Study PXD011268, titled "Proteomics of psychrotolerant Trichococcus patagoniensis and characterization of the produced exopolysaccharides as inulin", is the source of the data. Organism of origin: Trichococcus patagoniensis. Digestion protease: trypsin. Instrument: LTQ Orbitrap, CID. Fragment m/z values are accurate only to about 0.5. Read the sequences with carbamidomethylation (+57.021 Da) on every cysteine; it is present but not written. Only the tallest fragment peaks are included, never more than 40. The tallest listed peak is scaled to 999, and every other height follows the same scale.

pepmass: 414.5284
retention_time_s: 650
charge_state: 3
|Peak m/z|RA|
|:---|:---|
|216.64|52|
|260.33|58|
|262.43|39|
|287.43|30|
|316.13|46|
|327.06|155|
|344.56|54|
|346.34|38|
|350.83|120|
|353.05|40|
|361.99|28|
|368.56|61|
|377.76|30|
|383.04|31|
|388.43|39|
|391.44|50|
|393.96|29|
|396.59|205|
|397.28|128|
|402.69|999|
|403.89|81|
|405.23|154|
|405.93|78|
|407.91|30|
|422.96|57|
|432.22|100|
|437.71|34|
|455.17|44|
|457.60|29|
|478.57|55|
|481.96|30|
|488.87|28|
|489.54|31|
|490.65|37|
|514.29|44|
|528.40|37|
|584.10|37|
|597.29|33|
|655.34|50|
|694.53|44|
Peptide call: MHEGPNGSGLSR
Probability: 0.90
Alternative assignments: none
PTMs: none
Chemical formula: C49H80N18O18S
Monoisotopic mass: 1240.5619 Da
Mass error: +1.2 ppm
Explained intensity: 11%
Bonds covered: 2 of 11
Protein match: Aryl-alcohol dehydrogenase-like predicted oxidoreductase (C8U37_1158, A0A2T5IGK0)
Position in protein: 93-104
Organism: Trichococcus patagoniensis
Measured neutral mass: 1240.563 Da
Residues the ladder does not order: M1-G4, P5-S8, G9-R12
Peak identities: 432.22 -> y4, 455.17 -> b4, 396.59 -> b8-H2O²⁺